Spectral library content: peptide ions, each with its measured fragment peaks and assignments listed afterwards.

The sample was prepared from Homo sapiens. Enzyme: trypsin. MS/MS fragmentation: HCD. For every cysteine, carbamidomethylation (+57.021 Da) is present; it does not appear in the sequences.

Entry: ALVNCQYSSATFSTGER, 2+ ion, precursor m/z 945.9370
```text
> 105.162 21;
> 113.766 16;
> 129.103 21;
> 156.051 15;
> 157.134 33 = a2;
> 175.120 27 = y1;
> 178.054 58;
> 185.129 48 = b2;
> 186.365 15;
> 210.026 19;
> 217.166 13;
> 224.104 13;
> 236.829 17;
> 237.611 14;
> 265.708 14;
> 275.081 30 = internal NC;
> 284.198 15 = b3;
> 302.204 55;
> 308.884 18;
> 403.141 25 = internal NCQ;
> 426.059 16;
> 445.193 16;
> 450.234 19;
> 462.235 20 = y4;
> 510.104 24;
> 517.276 25;
> 549.265 41 = y5;
> 639.736 30;
> 696.333 31 = y6;
> 724.385 27;
> 788.907 31;
> 797.383 61 = y7;
> 846.422 33;
> 857.439 27;
> 868.411 31 = y8;
> 903.279 18;
> 906.468 29;
> 937.455 29;
> 955.453 53 = y9;
> 1035.516 24;
> 1042.482 90 = y10;
> 1134.578 41;
> 1205.542 100 = y11;
> 1264.836 18;
> 1292.193 21;
> 1333.609 36 = y12;
> 1493.642 31 = y13;
> 1607.676 41 = y14
```
Match probability: 99%

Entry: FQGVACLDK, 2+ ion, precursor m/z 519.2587
```text
> 104.054 2;
> 113.072 4;
> 115.021 2;
> 120.081 70 = immonium F;
> 129.103 7 = y1-H2O;
> 130.087 2 = y1-NH3;
> 136.076 2;
> 147.113 6 = y1;
> 149.045 9;
> 160.043 10;
> 161.075 3;
> 165.103 27;
> 167.056 27;
> 176.020 6;
> 176.038 2;
> 178.053 37;
> 187.091 2;
> 194.049 3;
> 203.957 3;
> 203.969 4;
> 210.026 9;
> 217.137 2;
> 223.064 6;
> 225.043 2;
> 232.076 3;
> 239.095 11;
> 240.134 3;
> 242.081 4;
> 259.108 8 = b2-NH3;
> 262.139 6 = y2;
> 265.961 2;
> 276.036 6;
> 276.135 13 = b2;
> 281.052 10;
> 299.062 100;
> 302.197 2;
> 302.216 3;
> 308.062 12;
> 333.156 5 = b3;
> 344.977 18;
> 356.193 2 = internal QGVA;
> 359.029 15;
> 375.225 6 = y3;
> 389.150 3 = internal CLD;
> 412.039 6;
> 413.562 3;
> 415.037 23;
> 417.213 2;
> 436.719 7 = y8-H2O^2;
> 460.185 2 = internal ACLD;
> 474.237 5;
> 499.200 2;
> 501.247 2;
> 501.740 3;
> 502.234 2;
> 535.257 7 = y4;
> 573.311 2;
> 606.292 13 = y5;
> 705.362 3 = y6;
> 762.382 51 = y7;
> 774.419 3;
> 850.399 3;
> 873.415 14 = y8-NH3;
> 890.446 5 = y8
```
Match probability: 99%

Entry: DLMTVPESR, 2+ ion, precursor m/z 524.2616
```text
> 104.054 10 = immonium M;
> 110.072 6;
> 115.022 4;
> 125.848 5;
> 129.102 5;
> 131.267 17;
> 131.273 10;
> 148.478 5;
> 153.791 5;
> 157.845 6;
> 160.043 5;
> 176.020 8;
> 178.054 50;
> 180.049 6;
> 201.124 54 = a2;
> 204.506 22;
> 209.238 6;
> 210.026 100;
> 211.926 6;
> 212.021 13;
> 215.085 10;
> 229.119 31 = b2;
> 230.113 7;
> 233.096 6;
> 239.898 5;
> 262.151 17 = y2;
> 272.017 6;
> 302.203 10;
> 315.976 7;
> 331.970 9;
> 346.941 38;
> 360.532 11;
> 361.039 6;
> 364.033 7;
> 388.951 12;
> 389.959 43;
> 401.200 6 = y7-H2O^2;
> 422.829 6;
> 422.873 6;
> 443.196 14 = b4-H2O;
> 461.203 6 = b4;
> 488.248 70 = y4;
> 563.072 5;
> 587.317 23 = y5;
> 688.364 47 = y6;
> 781.892 5;
> 819.403 28 = y7;
> 836.603 6;
> 887.237 6;
> 1084.661 6
```
Match probability: 99%